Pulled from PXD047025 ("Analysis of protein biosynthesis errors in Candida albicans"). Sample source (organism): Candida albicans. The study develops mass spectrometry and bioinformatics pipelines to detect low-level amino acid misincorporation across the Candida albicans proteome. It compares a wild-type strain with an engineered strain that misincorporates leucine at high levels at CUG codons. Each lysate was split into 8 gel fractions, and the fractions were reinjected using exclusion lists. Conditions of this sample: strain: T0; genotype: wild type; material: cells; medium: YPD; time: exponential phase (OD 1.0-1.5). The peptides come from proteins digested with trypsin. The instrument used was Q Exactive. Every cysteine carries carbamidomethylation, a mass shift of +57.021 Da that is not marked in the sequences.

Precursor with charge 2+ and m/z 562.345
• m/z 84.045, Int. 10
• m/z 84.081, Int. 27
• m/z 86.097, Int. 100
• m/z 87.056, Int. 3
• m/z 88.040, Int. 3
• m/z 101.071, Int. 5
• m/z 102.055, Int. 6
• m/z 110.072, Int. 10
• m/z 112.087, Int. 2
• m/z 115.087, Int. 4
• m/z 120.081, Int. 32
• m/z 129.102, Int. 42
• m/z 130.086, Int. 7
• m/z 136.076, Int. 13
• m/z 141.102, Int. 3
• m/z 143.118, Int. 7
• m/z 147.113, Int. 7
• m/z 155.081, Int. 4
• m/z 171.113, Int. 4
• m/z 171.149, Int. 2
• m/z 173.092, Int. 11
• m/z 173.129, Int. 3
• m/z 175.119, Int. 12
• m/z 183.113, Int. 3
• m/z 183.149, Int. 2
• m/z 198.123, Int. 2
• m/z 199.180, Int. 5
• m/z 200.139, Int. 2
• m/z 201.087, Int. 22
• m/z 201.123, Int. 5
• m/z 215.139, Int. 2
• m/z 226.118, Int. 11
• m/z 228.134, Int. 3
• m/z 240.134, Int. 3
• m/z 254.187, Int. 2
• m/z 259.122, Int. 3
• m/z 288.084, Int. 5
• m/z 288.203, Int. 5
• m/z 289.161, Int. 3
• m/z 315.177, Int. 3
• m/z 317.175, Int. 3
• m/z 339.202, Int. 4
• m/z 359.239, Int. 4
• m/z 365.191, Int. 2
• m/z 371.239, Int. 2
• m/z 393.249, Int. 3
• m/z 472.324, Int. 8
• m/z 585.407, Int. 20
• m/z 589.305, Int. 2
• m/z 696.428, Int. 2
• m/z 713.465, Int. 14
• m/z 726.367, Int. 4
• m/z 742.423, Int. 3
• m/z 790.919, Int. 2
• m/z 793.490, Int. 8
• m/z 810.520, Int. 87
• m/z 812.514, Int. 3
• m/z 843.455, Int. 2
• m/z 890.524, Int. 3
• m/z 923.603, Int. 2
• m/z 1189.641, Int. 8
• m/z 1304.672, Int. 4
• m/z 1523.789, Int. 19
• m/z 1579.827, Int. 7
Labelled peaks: y_1 +R (175.12) | y_2 +L (288.20) | y_3 +A (359.24) | y_4 +I (472.32) | y_5 +L (585.41) | y_6 +Q (713.47) | y_7 +P (810.52) | y_8 +L (923.60) | b_2 +AE (201.09) | y_7-NH3 (793.49) | a_2 (173.09) | PQ-CO internal (198.12) | PQ internal (226.12) | LPQ internal (339.20) | imm. E-H2O (84.05) | imm. L/I (86.10) | imm. Q (101.07) | imm. E (102.06) | imm. R-NH3 (112.09)
First choice: AELPQLIALR [99%]
Molecular formula: C51H90N14O14 | Calculated monoisotopic mass: 1122.6761 Da | Share of listed intensity explained: 54% | Cleavages seen: 8 of 9 | Protein: Regulator of cytoskeleton and endocytosis RVS161 (RVS161, Q5AFE4) | Organism: Candida albicans